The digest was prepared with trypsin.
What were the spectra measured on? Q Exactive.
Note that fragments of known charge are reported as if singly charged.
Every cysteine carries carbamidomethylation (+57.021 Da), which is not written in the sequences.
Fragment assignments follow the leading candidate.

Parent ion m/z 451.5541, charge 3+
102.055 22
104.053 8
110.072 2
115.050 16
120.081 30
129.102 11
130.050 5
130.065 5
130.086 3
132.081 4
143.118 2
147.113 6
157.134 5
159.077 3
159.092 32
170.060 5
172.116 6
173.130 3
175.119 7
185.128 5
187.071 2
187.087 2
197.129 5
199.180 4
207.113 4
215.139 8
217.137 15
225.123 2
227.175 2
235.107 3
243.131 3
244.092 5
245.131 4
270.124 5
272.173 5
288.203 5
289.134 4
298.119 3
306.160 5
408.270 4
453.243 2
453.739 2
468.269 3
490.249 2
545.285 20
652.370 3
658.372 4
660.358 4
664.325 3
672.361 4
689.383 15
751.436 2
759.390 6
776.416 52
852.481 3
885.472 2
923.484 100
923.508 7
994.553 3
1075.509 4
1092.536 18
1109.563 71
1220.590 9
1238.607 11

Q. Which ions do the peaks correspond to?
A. y1 +R at 175.119 | y2 +P at 272.173 | y6 at 689.383 | y7 +S at 776.416 | y8 +F at 923.484 | y9 +W at 1109.563 | y10 +E at 1238.607 | b2 +GG at 115.050 | b3 +E at 244.092 | y4-NH3 at 468.269 | y6-NH3 at 672.361 | y7-NH3 at 759.390 | y8-H2O++ at 453.243 | y9-NH3 at 1092.536 | y10-H2O at 1220.590 | int GE-CO at 159.077 | int GE at 187.071 | int FS-CO at 207.113 | int FS at 235.107 | imm E at 102.055 | imm F at 120.081 | imm W at 159.092

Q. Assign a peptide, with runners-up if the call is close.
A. GGEWFSGFGRPR - 99%

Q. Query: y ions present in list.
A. y1, y2, y6, y7, y8, y9 and y10.

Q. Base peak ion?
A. m/z 923.484 = y8; the last 8 residues (FSGFGRPR), charge 1+.